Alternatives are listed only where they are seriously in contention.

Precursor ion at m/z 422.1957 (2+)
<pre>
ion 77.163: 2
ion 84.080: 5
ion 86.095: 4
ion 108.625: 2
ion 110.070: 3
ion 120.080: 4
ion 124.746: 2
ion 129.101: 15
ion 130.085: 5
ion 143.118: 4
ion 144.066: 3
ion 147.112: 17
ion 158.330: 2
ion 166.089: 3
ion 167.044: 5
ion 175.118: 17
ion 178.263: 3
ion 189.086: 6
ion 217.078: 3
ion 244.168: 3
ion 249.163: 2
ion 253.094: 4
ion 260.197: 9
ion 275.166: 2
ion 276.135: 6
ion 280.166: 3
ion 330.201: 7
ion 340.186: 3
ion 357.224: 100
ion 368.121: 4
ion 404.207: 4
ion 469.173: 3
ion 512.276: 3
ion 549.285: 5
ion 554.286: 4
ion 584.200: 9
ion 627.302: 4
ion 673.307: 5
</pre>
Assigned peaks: y1 at 147.112; y2 at 260.197; y4 at 512.276; y5 at 627.302; b2 at 217.078; b4 at 469.173; b5 at 584.200; y1-18 at 129.101; y1-17 at 130.085; a2 at 189.086; imm K-17 at 84.080; imm L/I at 86.095; imm H at 110.070
Proposed peptide: DTDHDLK 95%
PTMs: none
Calculated monoisotopic mass: 842.3770 Da
Bonds covered: 5 of 6
Precursor neutral mass: 842.377 Da

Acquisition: Recorded for this sample: organism: Saccharomyces cerevisiae. Cleavage enzyme: trypsin. Fragmentation used: HCD.